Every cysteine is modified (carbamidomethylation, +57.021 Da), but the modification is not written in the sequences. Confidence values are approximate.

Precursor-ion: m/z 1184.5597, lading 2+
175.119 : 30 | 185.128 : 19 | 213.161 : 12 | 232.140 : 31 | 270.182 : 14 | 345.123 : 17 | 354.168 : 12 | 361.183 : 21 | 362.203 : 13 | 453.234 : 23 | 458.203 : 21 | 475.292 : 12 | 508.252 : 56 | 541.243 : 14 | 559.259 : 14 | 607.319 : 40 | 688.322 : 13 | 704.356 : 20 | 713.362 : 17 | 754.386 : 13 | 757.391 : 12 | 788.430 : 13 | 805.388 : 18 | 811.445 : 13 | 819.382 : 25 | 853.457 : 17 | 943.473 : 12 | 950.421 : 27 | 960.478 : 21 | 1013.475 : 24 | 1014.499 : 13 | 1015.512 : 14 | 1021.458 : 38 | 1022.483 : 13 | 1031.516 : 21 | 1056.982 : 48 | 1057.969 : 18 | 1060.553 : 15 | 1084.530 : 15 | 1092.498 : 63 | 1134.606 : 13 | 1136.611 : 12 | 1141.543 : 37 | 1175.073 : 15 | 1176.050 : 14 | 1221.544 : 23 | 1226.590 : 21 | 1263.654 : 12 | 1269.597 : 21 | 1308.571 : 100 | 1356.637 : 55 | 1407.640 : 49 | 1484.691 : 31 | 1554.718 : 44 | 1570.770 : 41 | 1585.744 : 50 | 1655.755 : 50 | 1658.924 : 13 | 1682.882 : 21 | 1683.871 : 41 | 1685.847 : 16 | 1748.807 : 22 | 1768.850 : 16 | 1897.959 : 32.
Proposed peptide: ALAPSCLTFVSEAAMDNDIQSK (secure)
Mods: only the fixed ones | Monoisotopic mass: 2367.1086 Da | Bonds covered: 15 of 21 | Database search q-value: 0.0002 | Order not fixed by the main ion series: A1-L2, P4-C6, N17-D18, Q20-K22
Peak identities: y12 at 1308.571; y10 at 1092.498; y15 at 1655.755; y13 at 1407.640; y19(2+) at 1056.982; y14 at 1554.718; y9 at 1021.458; y8 at 950.421; y7 at 819.382; y11 at 1221.544; internal PSCL at 458.203; y6 at 704.356; b2 at 185.128; b7 at 713.362; internal PSC at 345.123; y16 at 1768.850; b10 at 1060.553; precursor-17(2+) at 1176.050; y3 at 362.203; b9-18 at 943.473; y4 at 475.292

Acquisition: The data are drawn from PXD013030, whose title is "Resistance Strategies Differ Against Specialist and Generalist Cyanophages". Digestion of the proteins employed trypsin. MS2 spectra: HCD, acquired on Q Exactive.